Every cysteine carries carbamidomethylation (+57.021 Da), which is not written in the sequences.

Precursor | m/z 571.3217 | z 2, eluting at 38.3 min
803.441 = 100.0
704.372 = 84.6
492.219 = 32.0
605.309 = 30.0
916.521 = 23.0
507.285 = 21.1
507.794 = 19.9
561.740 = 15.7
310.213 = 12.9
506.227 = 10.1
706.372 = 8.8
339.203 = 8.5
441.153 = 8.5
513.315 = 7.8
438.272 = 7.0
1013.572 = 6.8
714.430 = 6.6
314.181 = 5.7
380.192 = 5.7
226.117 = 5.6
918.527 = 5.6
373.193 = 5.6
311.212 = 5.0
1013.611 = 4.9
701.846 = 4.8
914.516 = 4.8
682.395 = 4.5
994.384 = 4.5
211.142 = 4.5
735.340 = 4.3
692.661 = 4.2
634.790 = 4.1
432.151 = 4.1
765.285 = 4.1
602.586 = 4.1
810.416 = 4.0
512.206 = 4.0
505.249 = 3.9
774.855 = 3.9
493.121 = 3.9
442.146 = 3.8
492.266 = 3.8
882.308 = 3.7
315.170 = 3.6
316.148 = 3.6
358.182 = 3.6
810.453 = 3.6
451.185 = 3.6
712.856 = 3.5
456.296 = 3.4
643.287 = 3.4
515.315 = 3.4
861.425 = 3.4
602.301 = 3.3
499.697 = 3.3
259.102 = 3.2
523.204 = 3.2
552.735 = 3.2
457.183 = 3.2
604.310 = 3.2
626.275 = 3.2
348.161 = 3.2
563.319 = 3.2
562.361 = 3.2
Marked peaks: 211.142 int. PL; 226.117 b3; 310.213 int. PLV; 314.181 y3-18; 315.170 y3-17; 339.203 b4; 438.272 b5; 492.219 y4; 507.285 y9^2; 605.309 y5; 682.395 int. PLVVIC; 704.372 y6; 803.441 y7; 810.453 b8; 916.521 y8; 1013.572 y9
Potential peptides:
#1 GAPLVVICQGK (0.99)
PTMs: only the fixed ones
Formula: C50H88N14O14S
Calculated mass: 1140.6325 Da
Error: -3.2 ppm
Intensity explained: 60%
Cleavages seen: 7 of 10
Observed mass: 1140.629 Da

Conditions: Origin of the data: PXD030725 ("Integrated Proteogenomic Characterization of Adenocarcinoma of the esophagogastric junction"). Organism of origin: Homo sapiens. Experimental condition: material: esophagogastric junction tissue. Digestion was done with trypsin. MS/MS acquired on autoflex.